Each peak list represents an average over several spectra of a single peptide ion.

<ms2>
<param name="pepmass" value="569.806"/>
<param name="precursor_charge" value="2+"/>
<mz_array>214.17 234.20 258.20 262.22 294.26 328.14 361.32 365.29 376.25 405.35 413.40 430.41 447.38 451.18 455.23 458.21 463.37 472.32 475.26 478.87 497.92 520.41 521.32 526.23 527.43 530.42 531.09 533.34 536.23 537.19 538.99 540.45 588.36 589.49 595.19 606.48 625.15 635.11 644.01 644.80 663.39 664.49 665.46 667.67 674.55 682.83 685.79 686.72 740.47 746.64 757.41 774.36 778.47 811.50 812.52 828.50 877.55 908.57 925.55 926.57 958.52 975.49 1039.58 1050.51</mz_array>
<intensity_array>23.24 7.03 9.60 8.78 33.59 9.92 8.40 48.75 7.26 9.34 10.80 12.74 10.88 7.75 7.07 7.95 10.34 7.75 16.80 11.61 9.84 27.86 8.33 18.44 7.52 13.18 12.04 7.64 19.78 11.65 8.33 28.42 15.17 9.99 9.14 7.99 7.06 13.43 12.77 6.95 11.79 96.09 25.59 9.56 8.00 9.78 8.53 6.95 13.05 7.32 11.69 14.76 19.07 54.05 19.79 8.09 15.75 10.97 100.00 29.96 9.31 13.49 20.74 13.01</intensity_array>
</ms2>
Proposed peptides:
1. VNNFLWAFK - very high
Mods: none
Intensity explained: 56%
Backbone bonds with an ion: 7 of 8
Order not fixed by the main ion series: F8-K9
Ions assigned: 214.17 -> b2, 294.26 -> y2, 328.14 -> b3, 365.29 -> y3, 458.21 -> b4-NH3, 463.37 -> y7++, 475.26 -> b4, 520.41 -> y8++, 533.34 -> y4-H2O, 588.36 -> b5, 664.49 -> y5, 665.46 -> y5 iso1, 757.41 -> b6-NH3, 774.36 -> b6, 811.50 -> y6, 812.52 -> y6 iso1, 828.50 -> b7-NH3, 925.55 -> y7, 926.57 -> y7 iso1, 975.49 -> b8-NH3, 1039.58 -> y8

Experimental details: The sample was taken from Plasmodium falciparum. Peptide fragmentation: CID. Fragment m/z values are accurate only to about 0.5.